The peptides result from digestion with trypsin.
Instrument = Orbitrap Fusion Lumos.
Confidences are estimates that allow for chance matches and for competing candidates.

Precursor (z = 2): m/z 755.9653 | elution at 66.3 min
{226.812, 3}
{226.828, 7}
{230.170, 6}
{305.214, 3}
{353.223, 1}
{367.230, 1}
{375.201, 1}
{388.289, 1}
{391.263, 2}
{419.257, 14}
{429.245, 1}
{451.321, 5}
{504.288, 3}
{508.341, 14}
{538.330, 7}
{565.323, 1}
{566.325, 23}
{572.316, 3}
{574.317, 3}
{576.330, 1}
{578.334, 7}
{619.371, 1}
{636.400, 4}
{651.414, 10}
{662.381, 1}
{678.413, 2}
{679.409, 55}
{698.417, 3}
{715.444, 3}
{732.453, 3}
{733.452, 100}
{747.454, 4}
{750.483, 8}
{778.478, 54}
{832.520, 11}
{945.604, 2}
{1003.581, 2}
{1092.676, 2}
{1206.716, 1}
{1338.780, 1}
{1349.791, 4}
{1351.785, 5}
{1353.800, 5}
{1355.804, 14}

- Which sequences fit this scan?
  [TMTpro]-NFLVPQGK[TMTpro]
Assignment confidence: confident
Other possibilities: n/a

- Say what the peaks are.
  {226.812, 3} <?>
{226.828, 7} <?>
{230.170, 6} <?>
{305.214, 3} <tag ion>
{353.223, 1} <?>
{367.230, 1} <y4++>
{375.201, 1} <?>
{388.289, 1} <?>
{391.263, 2} <a1>
{419.257, 14} <b1>
{429.245, 1} <?>
{451.321, 5} <y1>
{504.288, 3} <?>
{508.341, 14} <y2>
{538.330, 7} <a2>
{565.323, 1} <?>
{566.325, 23} <b2>
{572.316, 3} <?>
{574.317, 3} <?>
{576.330, 1} <?>
{578.334, 7} <?>
{619.371, 1} <y3-NH3>
{636.400, 4} <y3>
{651.414, 10} <a3>
{662.381, 1} <b3-NH3>
{678.413, 2} <?>
{679.409, 55} <b3>
{698.417, 3} <?>
{715.444, 3} <y4-H2O>
{732.453, 3} <?>
{733.452, 100} <y4>
{747.454, 4} <precursor-NH3++>
{750.483, 8} <a4>
{778.478, 54} <b4>
{832.520, 11} <y5>
{945.604, 2} <y6>
{1003.581, 2} <b6>
{1092.676, 2} <y7>
{1206.716, 1} <?>
{1338.780, 1} <?>
{1349.791, 4} <?>
{1351.785, 5} <?>
{1353.800, 5} <?>
{1355.804, 14} <?>

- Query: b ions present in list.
  b1, b2, b3, b4 and b6.

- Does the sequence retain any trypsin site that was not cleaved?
  The peptide contains none.